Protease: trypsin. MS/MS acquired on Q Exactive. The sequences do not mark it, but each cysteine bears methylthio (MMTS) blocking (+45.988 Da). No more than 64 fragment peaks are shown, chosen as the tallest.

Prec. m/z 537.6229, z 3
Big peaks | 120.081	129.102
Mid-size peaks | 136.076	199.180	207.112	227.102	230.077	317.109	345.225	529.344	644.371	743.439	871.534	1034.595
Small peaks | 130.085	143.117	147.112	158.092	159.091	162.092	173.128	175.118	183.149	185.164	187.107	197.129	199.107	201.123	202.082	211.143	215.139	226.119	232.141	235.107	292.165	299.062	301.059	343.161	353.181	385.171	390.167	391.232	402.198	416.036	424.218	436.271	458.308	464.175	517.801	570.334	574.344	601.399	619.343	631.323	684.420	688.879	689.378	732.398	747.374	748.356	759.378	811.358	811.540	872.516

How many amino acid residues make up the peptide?
14 amino acid residues.

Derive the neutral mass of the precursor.
M = (m/z − 1.00728) × 3 = 1609.847 Da.

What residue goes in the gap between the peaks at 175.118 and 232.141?
The spacing of 57.023 matches glycine (G), whose residue mass is 57.021.

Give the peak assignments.
175.118 (y1 +R); 232.141 (y2 +G); 345.225 (y3 +L); 458.308 (y4 +L); 529.344 (y5 +A); 644.371 (y6 +D); 743.439 (y7 +V); 871.534 (y8 +K); 436.271 (y8++); 1034.595 (y9 +Y); 517.801 (y9++); 574.344 (y10++ +I); 688.879 (y12++ +ND); 732.398 (y13++ +S); 235.107 (b2 +FS); 464.175 (b4 +ND); 158.092 (y1-NH3); 207.112 (a2); 202.082 (int(SN)); 230.077 (int(ND)); 292.165 (int(YK)); 317.109 (int(SND)); 343.161 (int(NDI)); 391.232 (int(YKV)); 120.081 (imm F); 136.076 (imm Y); 689.378 (y12++ 13C)

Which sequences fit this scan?
FSNDIYKVDALLGR [0.99]

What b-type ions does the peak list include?
b2 and b4.

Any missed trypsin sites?
1: after K7.

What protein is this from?
Metal resistance protein YCF1 (YCF1, P39109), residues 1053 to 1066.